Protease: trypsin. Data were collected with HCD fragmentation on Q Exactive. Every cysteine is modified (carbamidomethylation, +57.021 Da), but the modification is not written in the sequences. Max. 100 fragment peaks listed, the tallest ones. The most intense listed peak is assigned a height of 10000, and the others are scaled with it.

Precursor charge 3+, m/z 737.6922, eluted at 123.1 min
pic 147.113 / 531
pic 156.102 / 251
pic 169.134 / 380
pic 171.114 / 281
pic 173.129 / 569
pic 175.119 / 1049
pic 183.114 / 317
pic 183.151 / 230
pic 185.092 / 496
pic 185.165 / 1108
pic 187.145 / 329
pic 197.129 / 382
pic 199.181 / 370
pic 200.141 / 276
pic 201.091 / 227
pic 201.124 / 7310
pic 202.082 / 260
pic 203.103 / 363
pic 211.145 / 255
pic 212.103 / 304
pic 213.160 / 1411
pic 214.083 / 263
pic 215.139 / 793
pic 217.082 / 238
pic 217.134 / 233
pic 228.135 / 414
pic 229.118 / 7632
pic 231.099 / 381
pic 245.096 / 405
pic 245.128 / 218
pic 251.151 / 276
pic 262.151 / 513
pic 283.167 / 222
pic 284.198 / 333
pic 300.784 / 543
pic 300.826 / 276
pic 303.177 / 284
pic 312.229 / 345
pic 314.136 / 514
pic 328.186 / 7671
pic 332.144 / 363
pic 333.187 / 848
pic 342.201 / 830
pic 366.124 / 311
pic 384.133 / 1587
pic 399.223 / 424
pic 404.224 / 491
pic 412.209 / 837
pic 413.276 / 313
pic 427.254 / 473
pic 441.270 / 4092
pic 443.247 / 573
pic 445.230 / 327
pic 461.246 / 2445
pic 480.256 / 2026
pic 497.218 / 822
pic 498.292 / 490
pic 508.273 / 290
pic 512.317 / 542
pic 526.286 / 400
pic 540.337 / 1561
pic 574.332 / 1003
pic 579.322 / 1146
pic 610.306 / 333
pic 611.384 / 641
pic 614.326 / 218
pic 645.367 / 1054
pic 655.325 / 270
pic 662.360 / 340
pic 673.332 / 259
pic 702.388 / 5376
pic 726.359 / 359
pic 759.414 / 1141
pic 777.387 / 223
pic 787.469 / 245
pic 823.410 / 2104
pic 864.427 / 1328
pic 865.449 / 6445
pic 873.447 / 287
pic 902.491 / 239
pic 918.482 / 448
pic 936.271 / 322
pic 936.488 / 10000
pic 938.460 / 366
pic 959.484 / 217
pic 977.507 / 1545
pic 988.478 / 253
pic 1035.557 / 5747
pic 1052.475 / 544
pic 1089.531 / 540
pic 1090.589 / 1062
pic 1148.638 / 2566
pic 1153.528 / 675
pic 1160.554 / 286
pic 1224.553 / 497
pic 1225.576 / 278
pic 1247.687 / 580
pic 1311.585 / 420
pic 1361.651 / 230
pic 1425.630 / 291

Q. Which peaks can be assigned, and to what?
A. 175.119 (y1); 201.124 (a2); 229.118 (b2); 245.128 (y2-17); 262.151 (y2); 314.136 (int TTE-18); 332.144 (int TTE); 333.187 (y3); 342.201 (b3); 412.209 (y7^2); 443.247 (b4); 445.230 (int ITTE); 480.256 (y4); 526.286 (b5-18); 579.322 (y5); 655.325 (b6-18); 662.360 (y6-64); 673.332 (b6); 726.359 (y6); 759.414 (y7-64); 823.410 (y7); 988.478 (y9-64); 1052.475 (y9); 1089.531 (y10-64); 1153.528 (y10); 1224.553 (y11); 1311.585 (y12); 1425.630 (y13)

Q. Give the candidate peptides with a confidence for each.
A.
1. DIITTELNSATDNPM(ox)VFASR (prob. 99%)
Likely co-fragmented peptide: DIVLVAYGALGTQR (2+), giving 303.177 (y2); 328.186 (b3); 404.224 (y3); 441.270 (b4); 461.246 (y4); 540.337 (b5); 574.332 (y5); 645.367 (y6); 702.388 (y7); 865.449 (y8); 902.491 (b9); 936.488 (y9); 1035.557 (y10); 1148.638 (y11)